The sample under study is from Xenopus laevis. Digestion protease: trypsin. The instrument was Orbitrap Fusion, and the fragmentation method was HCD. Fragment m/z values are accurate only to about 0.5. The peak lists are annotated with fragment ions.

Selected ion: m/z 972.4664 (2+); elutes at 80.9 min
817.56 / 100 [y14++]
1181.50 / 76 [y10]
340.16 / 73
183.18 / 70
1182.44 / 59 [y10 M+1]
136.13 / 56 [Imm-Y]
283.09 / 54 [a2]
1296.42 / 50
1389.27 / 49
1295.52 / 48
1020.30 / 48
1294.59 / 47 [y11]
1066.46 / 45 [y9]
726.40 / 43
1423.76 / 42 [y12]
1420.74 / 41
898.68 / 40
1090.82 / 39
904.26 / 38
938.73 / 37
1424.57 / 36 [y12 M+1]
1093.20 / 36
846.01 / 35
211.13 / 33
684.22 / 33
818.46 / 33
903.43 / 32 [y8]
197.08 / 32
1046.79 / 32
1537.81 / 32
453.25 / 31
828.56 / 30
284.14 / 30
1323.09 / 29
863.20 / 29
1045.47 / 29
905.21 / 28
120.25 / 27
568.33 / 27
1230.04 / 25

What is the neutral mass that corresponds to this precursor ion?
Evaluating 2 × (m/z − 1.00728) gives 1942.918 Da.

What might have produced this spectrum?
FYPLEIDYGQEEDVVK
Confidence: 99%

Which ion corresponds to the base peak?
At m/z 817.56 the ion is y14++, which denotes the last 14 residues (PLEIDYGQEEDVVK), charge 2+.